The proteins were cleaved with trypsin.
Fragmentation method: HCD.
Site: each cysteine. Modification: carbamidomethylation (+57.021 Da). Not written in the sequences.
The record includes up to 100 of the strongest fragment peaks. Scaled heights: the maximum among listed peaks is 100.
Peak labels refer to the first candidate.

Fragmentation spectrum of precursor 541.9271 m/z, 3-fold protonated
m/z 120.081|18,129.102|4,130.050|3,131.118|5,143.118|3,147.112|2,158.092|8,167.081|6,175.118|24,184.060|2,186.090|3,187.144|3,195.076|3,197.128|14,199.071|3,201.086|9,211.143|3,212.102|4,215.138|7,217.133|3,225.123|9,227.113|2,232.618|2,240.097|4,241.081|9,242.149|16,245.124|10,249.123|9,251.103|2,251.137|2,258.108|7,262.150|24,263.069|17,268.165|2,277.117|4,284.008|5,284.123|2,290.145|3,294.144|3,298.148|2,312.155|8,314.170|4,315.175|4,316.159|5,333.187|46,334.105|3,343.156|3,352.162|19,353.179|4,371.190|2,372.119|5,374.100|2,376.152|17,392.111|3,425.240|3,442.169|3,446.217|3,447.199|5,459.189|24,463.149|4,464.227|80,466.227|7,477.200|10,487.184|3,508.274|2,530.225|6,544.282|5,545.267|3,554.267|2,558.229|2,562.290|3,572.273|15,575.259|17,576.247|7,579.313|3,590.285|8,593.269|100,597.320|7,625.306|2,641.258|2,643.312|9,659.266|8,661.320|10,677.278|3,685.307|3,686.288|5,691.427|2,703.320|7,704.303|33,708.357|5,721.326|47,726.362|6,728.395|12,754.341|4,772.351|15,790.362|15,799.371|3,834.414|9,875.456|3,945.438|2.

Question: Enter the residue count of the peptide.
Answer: Number of residues: 14.

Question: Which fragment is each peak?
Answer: {"175.12": "y1", "262.15": "y2", "333.19": "y3", "464.23": "y4", "232.62": "y4^2", "593.27": "y5", "721.33": "y6", "834.41": "y7", "263.07": "b2", "376.15": "b3", "477.20": "b4", "590.29": "b5", "661.32": "b6", "790.36": "b7", "158.09": "y1-17", "245.12": "y2-17", "315.18": "y3-18", "316.16": "y3-17", "446.22": "y4-18", "447.20": "y4-17", "575.26": "y5-18", "576.25": "y5-17", "703.32": "y6-18", "704.30": "y6-17", "352.16": "y6-18^2", "945.44": "y8-18", "199.07": "b2-64", "312.16": "b3-64", "459.19": "b4-18", "572.27": "b5-18", "597.32": "b6-64", "643.31": "b6-18", "726.36": "b7-64", "772.35": "b7-18", "562.29": "a5", "187.14": "LT-28 internal", "197.13": "LT-18 internal", "201.09": "AE internal", "215.14": "LT internal", "240.10": "QE-18 internal", "242.15": "LQ internal", "258.11": "QE internal", "314.17": "LAE internal", "353.18": "ELQ-18 internal", "371.19": "ELQ internal"}

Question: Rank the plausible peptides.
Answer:
#1 M[Oxidation]DLTLAELQEMASR (0.99)

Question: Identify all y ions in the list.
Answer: y1, y2, y3, y4, y5, y6 and y7.

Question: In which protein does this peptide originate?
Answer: Apoptosis-stimulating of p53 protein 2 (TP53BP2, Q13625), residues 124 to 137.

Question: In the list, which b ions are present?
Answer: b2, b3, b4, b5, b6 and b7.

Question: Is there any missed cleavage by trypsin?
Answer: The peptide contains none.